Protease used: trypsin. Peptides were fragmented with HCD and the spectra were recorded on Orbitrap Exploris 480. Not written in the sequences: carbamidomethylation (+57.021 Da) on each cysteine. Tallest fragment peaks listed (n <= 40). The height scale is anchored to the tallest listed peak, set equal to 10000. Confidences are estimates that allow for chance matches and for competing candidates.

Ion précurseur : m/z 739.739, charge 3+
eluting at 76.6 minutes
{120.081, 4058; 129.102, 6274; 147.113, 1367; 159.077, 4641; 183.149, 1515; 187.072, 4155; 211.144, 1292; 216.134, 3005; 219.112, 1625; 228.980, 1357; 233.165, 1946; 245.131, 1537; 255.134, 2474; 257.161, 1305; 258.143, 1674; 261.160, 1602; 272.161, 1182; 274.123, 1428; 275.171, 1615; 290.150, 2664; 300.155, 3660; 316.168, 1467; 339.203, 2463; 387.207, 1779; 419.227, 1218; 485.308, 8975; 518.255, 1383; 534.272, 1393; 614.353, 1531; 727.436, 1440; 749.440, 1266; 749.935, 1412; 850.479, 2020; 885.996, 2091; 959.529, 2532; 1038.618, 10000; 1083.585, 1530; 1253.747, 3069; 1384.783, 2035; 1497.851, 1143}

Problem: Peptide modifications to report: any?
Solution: Yes. Modification list: deamidation on N1.

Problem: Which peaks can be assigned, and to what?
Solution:
y1 +K: 147.113
y2 +Q: 275.171
y4 +PL: 485.308
y5 +E: 614.353
y6 +L: 727.436
y9 +PTL: 1038.618
y11 +SK: 1253.747
y12 +M: 1384.783
y13 2+ +L: 749.440
y15 2+ +AM: 850.479
y16 2+ +A: 885.996
y17 2+ +F: 959.529
b2 +N(+0.98)A: 187.072
b3 +I: 300.155
b5 +FA: 518.255
y1-H2O: 129.102
y2-H2O: 257.161
y2-NH3: 258.143
a2: 159.077
a3: 272.161
PL-CO internal: 183.149
PL internal: 211.144
SK internal: 216.134
FA internal: 219.112
IF-CO internal: 233.165
ML internal: 245.131
IF internal: 261.160
AAM internal: 274.123
FAA internal: 290.150
AML internal: 316.168
PLQ internal: 339.203
AAML internal: 387.207
F immonium: 120.081

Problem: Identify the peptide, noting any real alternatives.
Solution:
1) N(+0.98)AIFAAMLMSKPTLLEPLQK (prob. 95%)

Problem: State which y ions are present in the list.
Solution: y1, y2, y4, y5, y6, y9, y11, y12, y13, y15, y16 and y17.

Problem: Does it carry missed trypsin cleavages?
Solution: Zero.